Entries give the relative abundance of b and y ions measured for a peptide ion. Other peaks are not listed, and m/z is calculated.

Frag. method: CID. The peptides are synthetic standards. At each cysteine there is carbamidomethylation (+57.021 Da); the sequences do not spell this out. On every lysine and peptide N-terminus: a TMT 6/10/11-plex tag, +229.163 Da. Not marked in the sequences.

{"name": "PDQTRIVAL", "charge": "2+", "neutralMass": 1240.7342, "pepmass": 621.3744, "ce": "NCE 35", "peaks": [[203.14,2,"y2"],[302.21,1,"y3"],[400.75,3,"y7 2+"],[414.23,37,"b5 2+"],[442.25,100,"b2"],[458.27,2,"y8 2+"],[470.77,16,"b6 2+"],[520.31,68,"b7 2+"],[555.83,64,"b8 2+"],[570.31,16,"b3"],[571.39,11,"y5"],[671.36,5,"b4"],[672.44,6,"y6"],[800.50,95,"y7"],[827.46,2,"b5"],[915.53,4,"y8"],[940.54,2,"b6"],[1039.61,4,"b7"],[1110.65,1,"b8"]]}

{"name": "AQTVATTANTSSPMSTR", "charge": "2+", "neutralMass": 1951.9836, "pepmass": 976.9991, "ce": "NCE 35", "peaks": [[301.21,12,"b1"],[363.20,2,"y3"],[429.27,35,"b2"],[433.71,4,"y8 2+"],[530.31,48,"b3"],[591.29,27,"y5"],[629.38,60,"b4"],[678.32,17,"y6"],[700.42,56,"b5"],[765.36,19,"y7"],[801.47,33,"b6"],[826.90,2,"y16 2+"],[866.40,25,"y8"],[902.51,31,"b7"],[980.45,2,"y9"],[1051.48,33,"y10"],[1087.59,21,"b9"],[1152.53,44,"y11"],[1188.64,10,"b10"],[1253.58,56,"y12"],[1275.67,8,"b11"],[1324.62,100,"y13"],[1362.71,17,"b12"],[1423.68,27,"y14"],[1524.73,27,"y15"],[1590.80,4,"b14"],[1652.79,17,"y16"],[1778.88,6,"b16"]]}

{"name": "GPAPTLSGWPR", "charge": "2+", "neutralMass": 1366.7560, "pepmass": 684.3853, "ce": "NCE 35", "peaks": [[272.17,16,"y2"],[287.19,47,"b1"],[358.20,3,"y6 2+"],[384.24,8,"b2"],[408.72,2,"y7 2+"],[455.28,59,"b3"],[457.25,7,"y8 2+"],[458.25,6,"y3"],[515.27,14,"y4"],[541.29,5,"y10 2+"],[552.33,2,"b4"],[602.30,19,"y5"],[653.38,33,"b5"],[715.39,12,"y6"],[766.47,23,"b6"],[816.44,6,"y7"],[853.50,25,"b7"],[910.52,64,"b8"],[913.49,81,"y8"],[984.53,7,"y9"],[1081.58,96,"y10"],[1096.60,100,"b9"],[1193.65,11,"b10"]]}

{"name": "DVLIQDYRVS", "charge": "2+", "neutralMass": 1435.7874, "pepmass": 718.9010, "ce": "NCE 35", "peaks": [[320.16,5,"y5 2+"],[345.20,8,"b1"],[444.27,7,"b2"],[524.28,97,"y4"],[557.35,10,"b3"],[616.85,40,"b8 2+"],[639.31,2,"y5"],[666.38,27,"b9 2+"],[670.43,13,"b4"],[767.37,3,"y6"],[798.49,5,"b5"],[880.45,3,"y7"],[913.52,100,"b6"],[993.54,5,"y8"],[1076.58,2,"b7"],[1092.60,4,"y9"]]}

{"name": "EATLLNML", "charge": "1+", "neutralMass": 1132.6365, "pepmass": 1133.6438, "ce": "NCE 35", "peaks": [[359.21,6,"b1"],[430.25,10,"b2"],[531.30,27,"b3"],[644.38,49,"b4"],[757.47,67,"b5"],[775.44,3,"y7"],[871.51,81,"b6"],[1002.55,100,"b7"]]}

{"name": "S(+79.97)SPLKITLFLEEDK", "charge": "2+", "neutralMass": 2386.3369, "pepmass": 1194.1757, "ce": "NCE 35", "peaks": [[376.28,62,"y1"],[397.17,5,"b1"],[491.30,13,"y2"],[581.25,4,"b3"],[612.34,3,"y8 2+"],[620.35,15,"y3"],[668.88,1,"y9 2+"],[689.91,2,"b8 2+"],[694.34,5,"b4"],[749.39,17,"y4"],[763.44,2,"b9 2+"],[819.99,2,"b10 2+"],[847.51,4,"y10 2+"],[862.47,21,"y5"],[884.51,14,"b11 2+"],[904.05,6,"y11 2+"],[949.03,10,"b12 2+"],[952.58,37,"y12 2+"],[996.10,97,"y13 2+"],[1006.54,100,"b13 2+"],[1009.54,45,"y6"],[1051.60,17,"b5"],[1122.62,45,"y7"],[1164.68,24,"b6"],[1223.67,36,"y8"],[1265.73,1,"b7"],[1336.76,29,"y9"],[1378.81,6,"b8"],[1525.88,6,"b9"],[1638.96,3,"b10"],[1694.01,5,"y10"],[1768.01,6,"b11"],[1807.10,3,"y11"],[1897.05,8,"b12"],[1904.15,16,"y12"],[1991.18,10,"y13"]]}

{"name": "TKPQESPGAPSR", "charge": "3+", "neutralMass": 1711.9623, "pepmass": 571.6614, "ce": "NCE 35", "peaks": [[175.12,9,"y1"],[180.11,1,"y3 2+"],[262.15,1,"y2"],[292.66,2,"y6 2+"],[331.22,37,"b1"],[336.18,1,"y7 2+"],[344.74,38,"b2 2+"],[359.20,10,"y3"],[393.27,2,"b3 2+"],[400.70,2,"y8 2+"],[430.24,5,"y4"],[457.30,22,"b4 2+"],[464.73,3,"y9 2+"],[487.26,12,"y5"],[513.25,22,"y10 2+"],[521.82,100,"b5 2+"],[565.33,36,"b6 2+"],[584.32,37,"y6"],[613.86,3,"b7 2+"],[642.37,30,"b8 2+"],[671.35,44,"y7"],[677.89,83,"b9 2+"],[688.48,11,"b2"],[691.88,27,"y11 2+"],[726.42,5,"b10 2+"],[769.93,48,"b11 2+"],[785.53,2,"b3"],[800.39,12,"y8"],[913.59,3,"b4"],[928.45,2,"y9"],[1025.50,31,"y10"],[1042.63,2,"b5"],[1129.66,4,"b6"]]}

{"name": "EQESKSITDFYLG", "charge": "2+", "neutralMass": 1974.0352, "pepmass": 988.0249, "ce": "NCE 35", "peaks": [[359.21,2,"b1"],[487.27,2,"b2"],[574.32,5,"b6 2+"],[616.31,5,"b3"],[630.86,9,"b7 2+"],[681.39,8,"b8 2+"],[703.35,3,"b4"],[738.90,100,"b9 2+"],[812.44,40,"b10 2+"],[893.97,91,"b11 2+"],[950.51,31,"b12 2+"],[1060.60,2,"b5"],[1147.64,2,"b6"],[1260.72,2,"b7"],[1272.70,1,"y9"],[1359.74,3,"y10"],[1361.77,1,"b8"],[1476.79,1,"b9"]]}